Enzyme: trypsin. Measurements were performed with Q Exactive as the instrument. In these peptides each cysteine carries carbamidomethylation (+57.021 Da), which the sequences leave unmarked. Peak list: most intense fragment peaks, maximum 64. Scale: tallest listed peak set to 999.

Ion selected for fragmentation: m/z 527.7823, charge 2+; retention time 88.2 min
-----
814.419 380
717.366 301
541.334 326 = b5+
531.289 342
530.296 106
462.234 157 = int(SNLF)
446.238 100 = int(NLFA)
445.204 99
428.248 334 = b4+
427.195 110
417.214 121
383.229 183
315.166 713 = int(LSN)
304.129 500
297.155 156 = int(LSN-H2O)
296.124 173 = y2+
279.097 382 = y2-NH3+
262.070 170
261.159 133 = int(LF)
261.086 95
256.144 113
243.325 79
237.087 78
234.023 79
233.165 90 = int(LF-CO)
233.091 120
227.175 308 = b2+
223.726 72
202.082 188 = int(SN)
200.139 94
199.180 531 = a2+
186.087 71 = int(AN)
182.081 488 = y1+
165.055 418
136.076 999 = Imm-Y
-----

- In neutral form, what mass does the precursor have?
  Applying (m/z − 1.00728) × 2 yields 1053.550 Da.

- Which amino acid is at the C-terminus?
  It is tyrosine (Y).

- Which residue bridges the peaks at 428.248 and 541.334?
  The difference is 113.086, which corresponds to leucine or isoleucine (L/I), residue mass 113.084.

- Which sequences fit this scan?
  LLSNLFANY - 99%

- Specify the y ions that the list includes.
  y1 and y2.

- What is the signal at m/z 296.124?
  Identity of m/z 296.124: y2+ - the last 2 residues (NY), charge 1+.

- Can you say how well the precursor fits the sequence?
  Calc. m/z 527.7820, error +0.5 ppm.